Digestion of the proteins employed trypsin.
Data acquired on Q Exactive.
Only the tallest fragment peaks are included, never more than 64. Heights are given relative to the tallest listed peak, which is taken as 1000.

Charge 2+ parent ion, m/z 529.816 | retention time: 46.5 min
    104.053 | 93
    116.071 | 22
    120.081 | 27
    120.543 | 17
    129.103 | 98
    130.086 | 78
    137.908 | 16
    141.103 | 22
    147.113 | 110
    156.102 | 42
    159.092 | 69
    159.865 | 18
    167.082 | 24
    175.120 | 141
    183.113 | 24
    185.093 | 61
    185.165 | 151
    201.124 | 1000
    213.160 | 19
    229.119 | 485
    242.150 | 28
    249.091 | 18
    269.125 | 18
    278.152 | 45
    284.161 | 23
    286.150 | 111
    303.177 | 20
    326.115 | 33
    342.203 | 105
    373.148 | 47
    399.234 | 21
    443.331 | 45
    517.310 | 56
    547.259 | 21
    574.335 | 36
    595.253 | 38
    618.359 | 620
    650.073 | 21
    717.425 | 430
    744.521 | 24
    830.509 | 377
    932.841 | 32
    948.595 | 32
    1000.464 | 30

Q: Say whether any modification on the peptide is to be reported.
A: The answer is no.

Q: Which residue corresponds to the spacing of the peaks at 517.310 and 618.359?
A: With a residue mass of 101.048, threonine (T) matches the gap of 101.049.

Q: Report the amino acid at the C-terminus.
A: That is arginine (R).

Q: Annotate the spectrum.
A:
m/z 201.12: a2
m/z 618.36: y5
m/z 229.12: b2
m/z 717.43: y6
m/z 830.51: y7
m/z 185.17: int(LV-CO)
m/z 175.12: y1
m/z 286.15: y2-NH3
m/z 342.20: b3
m/z 517.31: y4
m/z 242.15: int(IQ)
m/z 399.23: y3-NH3
m/z 303.18: y2
m/z 213.16: int(LV)

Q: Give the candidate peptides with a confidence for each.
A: DILVTTIQR
Posterior probability: 0.99
Not ruled out: none

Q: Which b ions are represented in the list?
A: b2 and b3.

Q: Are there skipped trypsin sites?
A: None.

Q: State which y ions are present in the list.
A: y1, y2, y4, y5, y6 and y7.